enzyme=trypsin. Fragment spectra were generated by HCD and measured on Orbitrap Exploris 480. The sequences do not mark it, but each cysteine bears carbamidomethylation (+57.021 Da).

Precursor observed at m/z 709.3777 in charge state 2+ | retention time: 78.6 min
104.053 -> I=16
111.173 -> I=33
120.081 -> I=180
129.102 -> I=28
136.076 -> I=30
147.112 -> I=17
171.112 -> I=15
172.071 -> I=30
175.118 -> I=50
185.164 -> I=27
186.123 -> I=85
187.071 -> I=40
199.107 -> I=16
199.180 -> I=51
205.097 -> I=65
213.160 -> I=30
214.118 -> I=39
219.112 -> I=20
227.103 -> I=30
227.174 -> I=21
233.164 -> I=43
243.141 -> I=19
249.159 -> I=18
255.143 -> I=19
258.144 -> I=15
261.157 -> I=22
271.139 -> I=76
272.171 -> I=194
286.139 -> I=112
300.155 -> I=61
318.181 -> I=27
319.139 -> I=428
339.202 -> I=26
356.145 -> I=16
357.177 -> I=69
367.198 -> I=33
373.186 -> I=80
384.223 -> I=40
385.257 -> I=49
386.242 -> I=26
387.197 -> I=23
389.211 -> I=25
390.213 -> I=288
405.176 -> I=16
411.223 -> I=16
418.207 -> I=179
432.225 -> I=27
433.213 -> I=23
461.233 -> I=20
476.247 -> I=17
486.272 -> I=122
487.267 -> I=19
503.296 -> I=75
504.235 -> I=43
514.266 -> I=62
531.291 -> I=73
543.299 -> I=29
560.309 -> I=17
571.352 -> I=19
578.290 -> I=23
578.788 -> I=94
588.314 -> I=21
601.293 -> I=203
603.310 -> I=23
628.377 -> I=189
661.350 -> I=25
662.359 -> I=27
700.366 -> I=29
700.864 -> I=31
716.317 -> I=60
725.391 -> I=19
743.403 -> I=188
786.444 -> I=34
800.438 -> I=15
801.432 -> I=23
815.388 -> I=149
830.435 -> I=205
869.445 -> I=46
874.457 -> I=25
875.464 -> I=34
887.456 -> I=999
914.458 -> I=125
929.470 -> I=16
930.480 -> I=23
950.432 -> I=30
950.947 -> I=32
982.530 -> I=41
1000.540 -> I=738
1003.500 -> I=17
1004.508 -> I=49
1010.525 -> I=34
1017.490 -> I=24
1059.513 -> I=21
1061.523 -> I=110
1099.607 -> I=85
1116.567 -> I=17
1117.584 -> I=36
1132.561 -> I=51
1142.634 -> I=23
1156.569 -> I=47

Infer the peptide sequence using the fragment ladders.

In neutral form, the 2+ precursor at m/z 709.3777 has a mass of 1416.741 Da.

From a start of water plus a proton (19.018), the y ions read from the C-terminal end:
y1 175.118: +156.100 = R
y2 272.171: +97.053 = P
y3 385.257: +113.086 = L/I
y(n) 571.352: +186.095 = perhaps W, or S + V (order unknown)
y(n) 628.377: +57.025 = G
y(n) 743.403: +115.026 = a mass that would fit D
y(n) 830.435: +87.032 = S
y(n) 887.456: +57.021 = G
y(n) 1000.540: +113.084 = L/I
y(n) 1099.607: +99.067 = V
Delta (MH+ - last y): 318.14 = a gap (residues unknown)

b ladder (N-terminus first), start = proton (1.007):
b2 205.097: +204.090 = perhaps F + G (order unknown)
b3 319.139: +114.042 = N
b4 418.207: +99.068 = V
b5 531.291: +113.084 = L/I
b6 588.314: +57.023 = G

Partial sequence: {204.090}NVLGS{115.026}G{186.095}LPR. Any L could be I.

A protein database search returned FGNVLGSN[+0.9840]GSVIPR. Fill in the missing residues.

FG weighs 204.090, for the gap of 204.090.
N[+0.9840] weighs 115.027, for the gap of 115.026.
SV weighs 186.100, for the gap of 186.095.
Total: 1416.736 Da calculated, 1416.741 Da from the precursor.

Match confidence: near certain
Assignments: y9 at 887.46 | y10 at 1000.54 | b3 at 319.14 | a4 at 390.21 | y8 at 830.44 | y2 at 272.17 | y6 at 628.38 | y7 at 743.40 | imm(F) at 120.08 | b4 at 418.21 | internal NV-CO at 186.12 | y11 at 1099.61 | internal GNV at 271.14 | a5 at 503.30 | b5 at 531.29 | b2 at 205.10 | b5-NH3 at 514.27 | y1 at 175.12 | y3 at 385.26 | y9-H2O at 869.45 | y10-H2O at 982.53 | internal GNVL at 384.22 | internal NV at 214.12 | prec-NH3^2 at 700.86 | internal GN at 172.07 | internal VL at 213.16 | prec-H2O^2 at 700.37 | internal VL-CO at 185.16 | b6 at 588.31 | y7-H2O at 725.39 | y2-NH3 at 255.14 | y5 at 571.35 | internal LG at 171.11 | internal LGS at 258.14